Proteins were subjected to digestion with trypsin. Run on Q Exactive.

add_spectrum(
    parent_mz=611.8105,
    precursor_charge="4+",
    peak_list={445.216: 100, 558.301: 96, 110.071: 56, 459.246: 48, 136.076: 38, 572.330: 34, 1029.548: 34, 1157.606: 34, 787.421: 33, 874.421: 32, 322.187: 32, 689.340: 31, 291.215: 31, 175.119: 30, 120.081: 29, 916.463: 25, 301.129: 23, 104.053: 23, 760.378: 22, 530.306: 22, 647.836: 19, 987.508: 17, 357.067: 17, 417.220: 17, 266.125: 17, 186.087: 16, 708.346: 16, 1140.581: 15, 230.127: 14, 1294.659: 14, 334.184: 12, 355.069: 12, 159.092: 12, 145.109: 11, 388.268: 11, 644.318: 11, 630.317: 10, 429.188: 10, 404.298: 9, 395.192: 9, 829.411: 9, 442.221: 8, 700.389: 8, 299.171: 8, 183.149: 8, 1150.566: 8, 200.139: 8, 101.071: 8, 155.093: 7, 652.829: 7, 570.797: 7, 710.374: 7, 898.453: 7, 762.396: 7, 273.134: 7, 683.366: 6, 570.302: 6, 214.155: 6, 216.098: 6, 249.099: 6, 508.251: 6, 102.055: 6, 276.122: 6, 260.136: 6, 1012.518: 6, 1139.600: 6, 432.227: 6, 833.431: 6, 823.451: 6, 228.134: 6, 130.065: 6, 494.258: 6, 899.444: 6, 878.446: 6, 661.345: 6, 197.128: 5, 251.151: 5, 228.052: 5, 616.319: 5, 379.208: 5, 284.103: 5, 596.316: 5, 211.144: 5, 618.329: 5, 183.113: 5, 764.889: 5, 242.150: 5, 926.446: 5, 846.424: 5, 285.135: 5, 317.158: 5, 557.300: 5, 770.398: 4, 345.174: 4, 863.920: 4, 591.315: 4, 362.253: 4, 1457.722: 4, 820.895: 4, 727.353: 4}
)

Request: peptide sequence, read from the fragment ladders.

At charge 4+, a precursor m/z of 611.8105 gives a neutral mass of 2443.213 Da.

With water plus a proton (19.018) as the starting point, the y ladder from the C-terminus reads:
y1 175.119: +156.101 = R
y2 322.187: +147.068 = F
y3 459.246: +137.059 = H
y4 572.330: +113.084 = L/I
y5 700.389: +128.059 = Q
y6 787.421: +87.032 = S
y7 916.463: +129.042 = E
y8 1029.548: +113.085 = L/I
y9 1157.606: +128.058 = Q
y10 1294.659: +137.053 = H
y11 1457.722: +163.063 = Y
MH+ - last y ion: 986.50 = an unread stretch

b ladder as read from the N-terminus, with a proton (1.007) as the base:
b1 260.136: +259.129 = D with the terminal +144.10
b2 317.158: +57.022 = G
b3 445.216: +128.058 = Q
b4 558.301: +113.085 = L/I
b5 689.340: +131.039 = M
b6 760.378: +71.038 = A
b7 874.421: +114.043 = N
b8 987.508: +113.087 = L/I
b9 1150.566: +163.058 = Y

The peptide that matches is (itraq4)-DGQLMANLYHQLESQLHFR, with a calculated mass of 2443.219 Da. The masses do not tell L from I, so that choice is not read from the ladders.

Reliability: 0.99
Marked peaks:
| m/z | ion |
|---|---|
| 175.119 | y(1) +R |
| 322.187 | y(2) +F |
| 459.246 | y(3) +H |
| 230.127 | y(3)^2 |
| 572.330 | y(4) +L |
| 700.389 | y(5) +Q |
| 787.421 | y(6) +S |
| 916.463 | y(7) +E |
| 1029.548 | y(8) +L |
| 1157.606 | y(9) +Q |
| 1294.659 | y(10) +H |
| 647.836 | y(10)^2 |
| 432.227 | y(10)^3 |
| 1457.722 | y(11) +Y |
| 878.446 | y(14)^2 +ANL |
| 260.136 | b(1) +(itraq4)-D |
| 317.158 | b(2) +G |
| 445.216 | b(3) +Q |
| 558.301 | b(4) +L |
| 689.340 | b(5) +M |
| 760.378 | b(6) +A |
| 874.421 | b(7) +N |
| 987.508 | b(8) +L |
| 1150.566 | b(9) +Y |
| 644.318 | b(10)^2 +H |
| 708.346 | b(11)^2 +Q |
| 764.889 | b(12)^2 +L |
| 829.411 | b(13)^2 +E |
| 442.221 | y(3)-NH3 |
| 683.366 | y(5)-NH3 |
| 770.398 | y(6)-NH3 |
| 898.453 | y(7)-H2O |
| 899.444 | y(7)-NH3 |
| 1012.518 | y(8)-NH3 |
| 1139.600 | y(9)-H2O |
| 1140.581 | y(9)-NH3 |
| 570.302 | y(9)-H2O^2 |
| 570.797 | y(9)-NH3^2 |
| 820.895 | b(13)-NH3^2 |
| 863.920 | b(14)-H2O^2 |
| 417.220 | a(3) |
| 530.306 | a(4) |
| 661.345 | a(5) |
| 846.424 | a(7) |
| 186.087 | internal-GQ |
| 200.139 | internal-NL-CO |
| 214.155 | internal-QL-CO |
| 216.098 | internal-SQ |
| 228.134 | internal-NL |
| 242.150 | internal-QL |
| 251.151 | internal-LH |
| 266.125 | internal-HQ |
| 273.134 | internal-YH-CO |
| 285.135 | internal-HF |
| 299.171 | internal-GQL |
| 301.129 | internal-YH |
| 379.208 | internal-HQL |
| 429.188 | internal-YHQ |
| 508.251 | internal-HQLE |
| 101.071 | immonium Q |
| 102.055 | immonium E |
| 104.053 | immonium M |
| 110.071 | immonium H |
| 120.081 | immonium F |
| 136.076 | immonium Y |
| 145.109 | cleaved tag |